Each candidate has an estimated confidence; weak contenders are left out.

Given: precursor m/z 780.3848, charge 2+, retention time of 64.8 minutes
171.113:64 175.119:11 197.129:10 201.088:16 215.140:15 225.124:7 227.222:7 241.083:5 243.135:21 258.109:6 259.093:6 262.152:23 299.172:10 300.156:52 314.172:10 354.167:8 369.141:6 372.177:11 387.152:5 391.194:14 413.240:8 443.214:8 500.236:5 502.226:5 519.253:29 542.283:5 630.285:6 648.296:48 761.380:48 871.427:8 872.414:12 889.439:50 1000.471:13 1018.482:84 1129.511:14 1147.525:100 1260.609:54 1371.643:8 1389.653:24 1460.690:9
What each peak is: 175.119 (y1 +R), 262.152 (y2 +S), 391.194 (y3 +E), 519.253 (y4 +Q), 648.296 (y5 +E), 761.380 (y6 +L), 889.439 (y7 +Q), 1018.482 (y8 +E), 1147.525 (y9 +E), 1260.609 (y10 +L), 1389.653 (y11 +Q[Deamidated]), 1460.690 (y12 +A), 171.113 (b2 +VA), 300.156 (b3 +Q[Deamidated]), 413.240 (b4 +L), 542.283 (b5 +E), 502.226 (y4-NH3), 630.285 (y5-H2O), 871.427 (y7-H2O), 872.414 (y7-NH3), 1000.471 (y8-H2O), 1129.511 (y9-H2O), 1371.643 (y11-H2O), 201.088 (AQ[Deamidated] internal), 215.140 (Q[Deamidated]L-CO internal), 241.083 (EE-H2O internal), 243.135 (Q[Deamidated]L internal), 258.109 (EQ internal), 259.093 (EE internal), 314.172 (AQ[Deamidated]L internal), 354.167 (Q[Deamidated]LE-H2O internal), 369.141 (EEQ-H2O internal), 372.177 (Q[Deamidated]LE internal), 387.152 (EEQ internal), 443.214 (AQ[Deamidated]LE internal), 500.236 (LEEQ internal)
Proposed peptide: VAQ[Deamidated]LEEQLEQESR (99%)
Modifications: deamidation on Q3; Theoretical neutral mass: 1558.7475 Da; Mass error: +4.8 ppm; Explained intensity: 96%; Bond coverage: 12 of 12; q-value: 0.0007; Protein's organism: Danio rerio; Measured neutral mass: 1558.755 Da

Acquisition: The sample was taken from Danio rerio. The protein sample was treated with trypsin for digestion. Fragment ions were generated by HCD.